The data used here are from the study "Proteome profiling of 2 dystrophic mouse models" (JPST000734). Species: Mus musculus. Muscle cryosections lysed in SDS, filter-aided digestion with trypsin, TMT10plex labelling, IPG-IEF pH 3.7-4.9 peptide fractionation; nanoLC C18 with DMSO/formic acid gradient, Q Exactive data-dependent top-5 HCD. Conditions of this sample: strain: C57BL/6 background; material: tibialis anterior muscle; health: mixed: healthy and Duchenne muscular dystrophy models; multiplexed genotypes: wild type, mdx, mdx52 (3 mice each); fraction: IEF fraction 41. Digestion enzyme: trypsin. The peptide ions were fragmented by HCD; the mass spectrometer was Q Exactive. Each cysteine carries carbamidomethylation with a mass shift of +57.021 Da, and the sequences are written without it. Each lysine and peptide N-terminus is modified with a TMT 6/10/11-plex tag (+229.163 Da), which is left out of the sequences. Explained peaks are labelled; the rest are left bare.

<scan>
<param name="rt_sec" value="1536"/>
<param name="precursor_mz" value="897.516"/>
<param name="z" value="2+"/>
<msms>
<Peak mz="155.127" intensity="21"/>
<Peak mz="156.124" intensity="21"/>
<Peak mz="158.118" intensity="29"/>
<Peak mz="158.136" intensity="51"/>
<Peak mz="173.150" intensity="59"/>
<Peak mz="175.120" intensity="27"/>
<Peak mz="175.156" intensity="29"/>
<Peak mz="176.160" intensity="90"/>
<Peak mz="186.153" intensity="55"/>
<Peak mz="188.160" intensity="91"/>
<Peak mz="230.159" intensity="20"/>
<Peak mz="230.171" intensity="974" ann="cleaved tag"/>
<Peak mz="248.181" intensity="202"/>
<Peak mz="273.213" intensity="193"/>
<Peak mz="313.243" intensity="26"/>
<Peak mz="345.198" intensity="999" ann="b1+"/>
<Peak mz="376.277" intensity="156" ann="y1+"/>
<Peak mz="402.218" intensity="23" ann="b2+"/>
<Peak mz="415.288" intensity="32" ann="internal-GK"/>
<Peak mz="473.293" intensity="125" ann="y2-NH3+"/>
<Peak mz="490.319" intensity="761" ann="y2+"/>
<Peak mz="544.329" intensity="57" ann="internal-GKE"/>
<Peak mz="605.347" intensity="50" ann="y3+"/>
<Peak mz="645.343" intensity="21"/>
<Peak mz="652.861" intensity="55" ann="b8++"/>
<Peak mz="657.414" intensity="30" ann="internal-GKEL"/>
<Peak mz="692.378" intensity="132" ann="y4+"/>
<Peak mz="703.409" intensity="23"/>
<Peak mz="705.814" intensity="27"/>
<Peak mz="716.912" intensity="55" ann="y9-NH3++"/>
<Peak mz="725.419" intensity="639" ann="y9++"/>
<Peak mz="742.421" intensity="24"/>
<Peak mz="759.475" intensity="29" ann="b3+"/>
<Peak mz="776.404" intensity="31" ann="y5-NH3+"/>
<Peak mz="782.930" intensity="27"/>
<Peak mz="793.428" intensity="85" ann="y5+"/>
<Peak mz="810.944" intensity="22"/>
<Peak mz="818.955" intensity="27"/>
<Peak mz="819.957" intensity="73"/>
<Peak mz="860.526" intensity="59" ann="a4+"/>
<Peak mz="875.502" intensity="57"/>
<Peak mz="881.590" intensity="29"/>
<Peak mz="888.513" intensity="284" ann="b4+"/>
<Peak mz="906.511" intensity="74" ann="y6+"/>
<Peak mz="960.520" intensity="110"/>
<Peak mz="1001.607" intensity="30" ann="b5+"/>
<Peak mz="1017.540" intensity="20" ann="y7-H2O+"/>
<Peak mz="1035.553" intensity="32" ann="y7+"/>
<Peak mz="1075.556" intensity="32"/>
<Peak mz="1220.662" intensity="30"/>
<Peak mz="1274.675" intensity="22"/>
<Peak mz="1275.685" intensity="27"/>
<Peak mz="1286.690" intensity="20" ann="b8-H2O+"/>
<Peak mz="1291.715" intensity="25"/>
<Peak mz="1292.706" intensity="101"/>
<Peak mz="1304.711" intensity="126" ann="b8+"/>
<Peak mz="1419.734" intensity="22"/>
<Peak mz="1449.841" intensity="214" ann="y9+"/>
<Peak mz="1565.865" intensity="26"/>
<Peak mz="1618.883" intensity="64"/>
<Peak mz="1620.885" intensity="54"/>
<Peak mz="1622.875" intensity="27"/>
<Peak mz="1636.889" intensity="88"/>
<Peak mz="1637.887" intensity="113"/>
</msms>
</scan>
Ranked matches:
1. DGKELTSDNK [0.99]
Cleavages seen: 9 of 9 | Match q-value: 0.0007 | Order not shown by the fragments: none